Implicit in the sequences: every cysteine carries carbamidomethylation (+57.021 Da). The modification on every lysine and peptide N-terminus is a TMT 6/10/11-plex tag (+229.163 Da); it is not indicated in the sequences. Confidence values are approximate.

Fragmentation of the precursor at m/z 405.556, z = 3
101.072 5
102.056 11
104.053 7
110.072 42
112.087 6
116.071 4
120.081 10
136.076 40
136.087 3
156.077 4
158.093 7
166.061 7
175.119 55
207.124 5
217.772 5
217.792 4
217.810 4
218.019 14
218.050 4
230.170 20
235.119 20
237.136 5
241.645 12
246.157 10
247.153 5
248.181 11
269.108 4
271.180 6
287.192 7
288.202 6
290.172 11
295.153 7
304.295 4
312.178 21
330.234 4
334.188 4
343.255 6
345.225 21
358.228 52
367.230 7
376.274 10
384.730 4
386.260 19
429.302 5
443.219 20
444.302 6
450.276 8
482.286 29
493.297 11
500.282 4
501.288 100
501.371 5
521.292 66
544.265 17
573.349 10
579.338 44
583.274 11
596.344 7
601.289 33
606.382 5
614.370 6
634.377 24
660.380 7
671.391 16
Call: GVDLGTMHR 99%
Modified residues: only the fixed ones
Intensity explained: 42%
Bond coverage: 8 of 8
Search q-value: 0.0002
Protein: Translation initiation factor IF-3, mitochondrial (Mtif3, B0BNE9)
Species: Rattus norvegicus
Order not fixed by the main ion series: none
Peak annotations: 104.053 is M immonium; 110.072 is H immonium; 112.087 is R-NH3 immonium; 158.093 is y(1)-NH3; 175.119 is y(1); 230.170 is cleaved tag; 287.192 is b(1); 295.153 is y(2)-NH3; 312.178 is y(2); 386.260 is b(2); 443.219 is y(3); 501.288 is b(3); 544.265 is y(4); 583.274 is y(5)-H2O; 601.289 is y(5); 614.370 is b(4); 671.391 is b(5)
Likely co-fragmented peptide: QYLPHVAR [z=3] - 246.157 is y(2); 345.225 is y(3); 482.286 is y(4); 521.292 is b(2); 579.338 is y(5); 634.377 is b(3)

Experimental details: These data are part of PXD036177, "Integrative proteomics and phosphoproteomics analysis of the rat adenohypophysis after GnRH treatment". Source organism: Rattus norvegicus. Recorded for this sample: material: adenohypophysis; multiplexed conditions: negative control and GnRH (gonadorelin) treated. Digestion enzyme: trypsin. Instrument: Q Exactive HF; fragmentation: HCD.